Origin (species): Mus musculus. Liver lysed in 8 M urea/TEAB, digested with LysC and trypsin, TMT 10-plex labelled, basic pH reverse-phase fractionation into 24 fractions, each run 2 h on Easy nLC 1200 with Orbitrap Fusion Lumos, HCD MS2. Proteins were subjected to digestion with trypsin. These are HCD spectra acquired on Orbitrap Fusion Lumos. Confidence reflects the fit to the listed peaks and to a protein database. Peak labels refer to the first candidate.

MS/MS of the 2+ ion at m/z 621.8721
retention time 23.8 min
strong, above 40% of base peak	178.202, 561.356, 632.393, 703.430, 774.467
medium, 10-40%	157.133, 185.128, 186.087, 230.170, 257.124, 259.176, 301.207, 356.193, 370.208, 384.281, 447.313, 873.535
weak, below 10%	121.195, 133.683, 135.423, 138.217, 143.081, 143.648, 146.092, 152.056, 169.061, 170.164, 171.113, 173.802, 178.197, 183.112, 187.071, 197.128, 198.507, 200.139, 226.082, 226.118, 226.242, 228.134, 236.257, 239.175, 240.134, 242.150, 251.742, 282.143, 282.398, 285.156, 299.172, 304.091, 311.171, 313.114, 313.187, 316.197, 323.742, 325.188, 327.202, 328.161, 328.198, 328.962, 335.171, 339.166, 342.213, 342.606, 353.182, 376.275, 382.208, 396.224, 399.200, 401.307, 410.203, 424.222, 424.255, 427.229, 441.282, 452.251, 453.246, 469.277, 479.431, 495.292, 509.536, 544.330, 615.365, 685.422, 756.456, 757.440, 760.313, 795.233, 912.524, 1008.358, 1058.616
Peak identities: 376.275 (y1), 703.430 (y4), 774.467 (y5), 873.535 (y6), 242.150 (b2), 370.208 (b3), 469.277 (b4), 685.422 (y4-H2O), 757.440 (y5-NH3), 353.182 (b3-NH3), 452.251 (b4-NH3), 342.213 (a3), 441.282 (a4), 299.172 (internal QVA), 230.170 (intact tag)
Suggested sequence: QLQVAMPVK[+229.1629]
Match confidence: moderate, 80%
Next best: none of these [very low, 20%]
Precursor neutral mass: 1241.730 Da